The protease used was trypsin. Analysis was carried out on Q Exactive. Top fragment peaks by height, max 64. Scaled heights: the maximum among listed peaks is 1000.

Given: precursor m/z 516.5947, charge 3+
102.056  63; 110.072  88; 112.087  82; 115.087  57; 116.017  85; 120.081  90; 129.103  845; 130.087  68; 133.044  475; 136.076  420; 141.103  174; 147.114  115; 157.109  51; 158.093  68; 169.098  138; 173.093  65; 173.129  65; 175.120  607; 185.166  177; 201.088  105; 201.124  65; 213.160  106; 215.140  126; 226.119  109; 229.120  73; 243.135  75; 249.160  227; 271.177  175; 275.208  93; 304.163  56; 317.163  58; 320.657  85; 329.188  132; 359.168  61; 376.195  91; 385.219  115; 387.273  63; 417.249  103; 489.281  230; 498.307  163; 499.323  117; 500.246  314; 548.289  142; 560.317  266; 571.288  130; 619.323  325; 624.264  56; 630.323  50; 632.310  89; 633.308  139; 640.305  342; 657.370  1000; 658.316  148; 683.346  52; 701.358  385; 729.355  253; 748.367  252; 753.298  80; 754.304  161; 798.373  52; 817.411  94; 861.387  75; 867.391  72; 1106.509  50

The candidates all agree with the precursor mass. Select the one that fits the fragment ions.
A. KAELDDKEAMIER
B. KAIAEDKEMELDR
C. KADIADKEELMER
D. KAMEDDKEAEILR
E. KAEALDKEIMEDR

Best fit: A
Counting the matched b and y ions gives 8 for A, 1 for B, 3 for C, 1 for D and 2 for E.

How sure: 99%
Annotated peaks:
y1	175.120
y2	304.163
y3	417.249
y4	548.289
y5	619.323
y6	748.367
y9	1106.509
b3	329.188
y1-H2O	157.109
y1-NH3	158.093
immonium E	102.056
immonium R-NH3	112.087